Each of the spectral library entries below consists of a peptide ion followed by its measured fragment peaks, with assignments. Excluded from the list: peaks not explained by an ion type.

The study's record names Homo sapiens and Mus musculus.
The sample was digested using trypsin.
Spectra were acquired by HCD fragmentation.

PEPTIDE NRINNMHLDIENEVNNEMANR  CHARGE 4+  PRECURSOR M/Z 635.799
- [110.071,39] "immonium H"
- [175.119,25] "y1"
- [360.199,31] "y3"
- [440.713,22] "b7++"
- [491.239,43] "y4"
- [497.260,13] "b8++"
- [554.770,80] "b9++"
- [611.312,42] "b10++"
- [620.281,24] "y5"
- [675.833,55] "b11++"
- [724.341,26] "b12-NH3++"
- [725.353,21] "b6-H2O"
- [732.855,65] "b12++"
- [743.362,17] "b6"
- [788.865,16] "b13-NH3++"
- [797.376,100] "b13++"
- [831.339,33] "y7-NH3"
- [848.370,64] "y7"
Assignment confidence: high